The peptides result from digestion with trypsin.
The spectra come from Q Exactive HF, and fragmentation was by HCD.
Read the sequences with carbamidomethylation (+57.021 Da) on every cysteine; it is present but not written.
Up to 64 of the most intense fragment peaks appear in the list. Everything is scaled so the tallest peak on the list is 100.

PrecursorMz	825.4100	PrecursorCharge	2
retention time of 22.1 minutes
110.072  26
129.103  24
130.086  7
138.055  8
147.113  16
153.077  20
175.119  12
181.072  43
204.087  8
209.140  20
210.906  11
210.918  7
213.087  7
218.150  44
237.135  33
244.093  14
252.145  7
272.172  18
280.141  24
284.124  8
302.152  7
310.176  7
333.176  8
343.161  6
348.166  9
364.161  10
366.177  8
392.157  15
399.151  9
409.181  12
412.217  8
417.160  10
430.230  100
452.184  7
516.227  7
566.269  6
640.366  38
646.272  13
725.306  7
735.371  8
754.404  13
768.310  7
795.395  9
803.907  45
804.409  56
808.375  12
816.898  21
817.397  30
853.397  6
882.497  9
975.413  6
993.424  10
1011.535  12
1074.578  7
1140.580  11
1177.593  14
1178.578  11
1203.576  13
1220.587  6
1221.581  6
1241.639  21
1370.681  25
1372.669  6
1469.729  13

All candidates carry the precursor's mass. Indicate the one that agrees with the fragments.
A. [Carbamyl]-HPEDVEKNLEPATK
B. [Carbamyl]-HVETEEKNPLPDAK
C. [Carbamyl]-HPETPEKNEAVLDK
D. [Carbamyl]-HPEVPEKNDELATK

The answer is B.

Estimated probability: 0.90
Explained peaks: immonium H = 110.072 | y1-H2O = 129.103 | y1-NH3 = 130.086 | y1 = 147.113 | a1 = 153.077 | b1 = 181.072 | int PD = 213.087 | y2 = 218.150 | a2 = 252.145 | b2 = 280.141 | int PDA = 284.124 | y3 = 333.176 | b3 = 409.181 | y4-H2O = 412.217 | y4 = 430.230 | y6 = 640.366 | y13++ = 735.371 | y7 = 754.404 | b6 = 768.310 | parent-NH3++ = 816.898 | parent-NH3++ M+1 = 817.397 | y8 = 882.497 | b8-NH3 = 993.424 | y9 = 1011.535 | y10 = 1140.580 | b10-NH3 = 1203.576 | b10 = 1220.587 | b10 M+1 = 1221.581 | y11 = 1241.639 | y12 = 1370.681 | y13 = 1469.729